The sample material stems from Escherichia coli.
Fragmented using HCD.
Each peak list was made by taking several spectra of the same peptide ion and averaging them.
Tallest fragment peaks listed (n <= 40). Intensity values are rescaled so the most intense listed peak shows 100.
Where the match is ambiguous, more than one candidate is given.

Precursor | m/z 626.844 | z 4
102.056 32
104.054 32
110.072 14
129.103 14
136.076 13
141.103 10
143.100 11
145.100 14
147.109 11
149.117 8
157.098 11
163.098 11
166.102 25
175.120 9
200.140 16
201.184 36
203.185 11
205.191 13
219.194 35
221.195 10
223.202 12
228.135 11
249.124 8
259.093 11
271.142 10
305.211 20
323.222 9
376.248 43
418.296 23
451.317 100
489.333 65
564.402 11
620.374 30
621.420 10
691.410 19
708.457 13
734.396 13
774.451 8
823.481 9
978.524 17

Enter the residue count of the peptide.
The peptide has 18 residues.

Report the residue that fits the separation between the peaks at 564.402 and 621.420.
gap=57.018; residue=glycine (G); residue mass=57.021

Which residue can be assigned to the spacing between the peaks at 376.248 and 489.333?
Subtraction gives 113.085, which matches the residue mass of leucine or isoleucine (L/I) (113.084).

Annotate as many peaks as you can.
451.317 (y1); 564.402 (y2); 621.420 (y3); 708.457 (y4); 823.481 (y5); 376.248 (b1); 489.333 (b2); 620.374 (b3); 691.410 (b4); 978.524 (b7); 774.451 (b5-H2O); 129.103 (internal-GV-CO); 157.098 (internal-GV); 200.140 (internal-NI-CO); 228.135 (internal-NI); 249.124 (internal-FT); 271.142 (internal-GVN); 102.056 (imm. E); 104.054 (imm. M); 305.211 (tag ion)

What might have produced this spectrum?
1. [+304.2054]-ALMATEGVNIEFTDSGIK[+304.2054] 0.99

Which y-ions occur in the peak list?
y1, y2, y3, y4 and y5.

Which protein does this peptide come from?
ATP-dependent protease ATPase subunit HslU (hslU, P0A6H5), residues 357 to 374.

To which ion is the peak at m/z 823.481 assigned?
Peak at m/z 823.481, assigned y5: the last 5 residues (DSGIK), charge 1+.